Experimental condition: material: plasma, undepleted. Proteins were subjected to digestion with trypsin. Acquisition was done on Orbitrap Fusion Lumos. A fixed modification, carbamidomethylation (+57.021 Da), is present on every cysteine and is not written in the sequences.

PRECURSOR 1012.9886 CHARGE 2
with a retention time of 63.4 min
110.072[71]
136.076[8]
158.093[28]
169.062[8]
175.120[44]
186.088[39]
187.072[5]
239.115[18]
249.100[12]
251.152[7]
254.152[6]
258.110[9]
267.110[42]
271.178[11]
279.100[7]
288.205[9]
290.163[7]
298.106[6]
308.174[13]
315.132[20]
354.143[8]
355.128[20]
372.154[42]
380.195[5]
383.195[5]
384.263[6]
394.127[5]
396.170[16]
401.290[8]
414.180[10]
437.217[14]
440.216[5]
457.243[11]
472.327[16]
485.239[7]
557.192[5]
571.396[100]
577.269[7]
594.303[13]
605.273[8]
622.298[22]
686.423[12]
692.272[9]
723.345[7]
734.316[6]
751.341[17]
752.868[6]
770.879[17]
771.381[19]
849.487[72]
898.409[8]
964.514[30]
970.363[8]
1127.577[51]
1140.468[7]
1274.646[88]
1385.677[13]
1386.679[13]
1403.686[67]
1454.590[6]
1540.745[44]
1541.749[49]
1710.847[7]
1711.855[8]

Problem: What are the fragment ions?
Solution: imm. H 110.072, imm. Y 136.076, a2 158.093, b2-NH3 169.062, y1 175.120, b2 186.088, EG internal 187.072, HE-CO internal 239.115, HE-H2O internal 249.100, IH internal 251.152, AEG internal 258.110, HE internal 267.110, y2-NH3 271.178, YD internal 279.100, y2 288.205, b3-NH3 298.106, GIH internal 308.174, b3 315.132, b4-H2O 354.143, b4-NH3 355.128, b4 372.154, IHE internal 380.195, y3-NH3 384.263, DYD internal 394.127, HEF-H2O internal 396.170, y3 401.290, HEF internal 414.180, EGIH internal 437.217, a5 457.243, y4 472.327, b5 485.239, YDYD internal 557.192, y5 571.396, a6 594.303, b6-NH3 605.273, b6 622.298, y6 686.423, a7 723.345, b7-NH3 734.316, b7 751.341, y12^2+ 770.879, y12^2+ iso1 771.381, y7 849.487, b8 898.409, y8 964.514, y9 1127.577, y10 1274.646, y11-H2O 1385.677, y11-H2O iso1 1386.679, y11 1403.686, b12 1454.590, y12 1540.745, y12 iso1 1541.749, y14 1710.847, y14 iso1 1711.855

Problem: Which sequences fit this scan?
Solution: NAEGIHEFYDYDVALIR (prob. 99%)

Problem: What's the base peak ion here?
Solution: The peak at m/z 571.396 is the ion y5, which here means the last 5 residues (VALIR), charge 1+.

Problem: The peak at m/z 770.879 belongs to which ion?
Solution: m/z 770.879 is y12^2+: the last 12 residues (HEFYDYDVALIR), charge 2+.